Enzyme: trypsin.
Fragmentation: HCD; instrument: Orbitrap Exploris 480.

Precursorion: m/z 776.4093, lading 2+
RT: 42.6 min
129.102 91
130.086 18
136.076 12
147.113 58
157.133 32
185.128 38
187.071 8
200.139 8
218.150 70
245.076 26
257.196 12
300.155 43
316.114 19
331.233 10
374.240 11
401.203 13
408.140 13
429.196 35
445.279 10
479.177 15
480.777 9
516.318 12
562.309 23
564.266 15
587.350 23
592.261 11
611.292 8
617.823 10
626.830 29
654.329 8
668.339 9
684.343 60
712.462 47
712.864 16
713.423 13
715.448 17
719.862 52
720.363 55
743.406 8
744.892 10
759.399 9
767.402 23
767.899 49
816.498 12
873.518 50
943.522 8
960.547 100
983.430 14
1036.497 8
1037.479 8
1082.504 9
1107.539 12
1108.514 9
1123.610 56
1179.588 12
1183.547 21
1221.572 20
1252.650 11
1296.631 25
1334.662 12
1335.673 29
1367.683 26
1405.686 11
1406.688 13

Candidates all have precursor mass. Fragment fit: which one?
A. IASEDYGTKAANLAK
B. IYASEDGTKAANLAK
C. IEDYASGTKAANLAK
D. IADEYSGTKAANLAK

IADEYSGTKAANLAK, choice D.

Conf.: 90%
Ions assigned: 129.102 [y1-H2O] | 130.086 [y1-NH3] | 136.076 [immonium Y] | 147.113 [y1] | 157.133 [a2] | 185.128 [b2] | 187.071 [internal-AD] | 200.139 [y2-H2O] | 218.150 [y2] | 245.076 [internal-DE] | 300.155 [b3] | 316.114 [internal-ADE] | 331.233 [y3] | 401.203 [a4] | 408.140 [internal-DEY] | 429.196 [b4] | 445.279 [y4] | 479.177 [internal-ADEY] | 480.777 [y10²⁺] | 516.318 [y5] | 562.309 [y11²⁺] | 564.266 [a5] | 587.350 [y6] | 592.261 [b5] | 611.292 [b12²⁺] | 617.823 [y12-H2O²⁺] | 626.830 [y12²⁺] | 684.343 [y13²⁺] | 715.448 [y7] | 719.862 [y14²⁺] | 720.363 [y14²⁺ M+1] | 767.402 [prec-H2O²⁺] | 767.899 [prec-NH3²⁺] | 816.498 [y8] | 873.518 [y9] | 943.522 [y10-NH3] | 960.547 [y10] | 1036.497 [b10] | 1107.539 [b11] | 1123.610 [y11] | 1221.572 [b12] | 1252.650 [y12] | 1334.662 [b13] | 1367.683 [y13] | 1405.686 [b14] | 1406.688 [b14 M+1]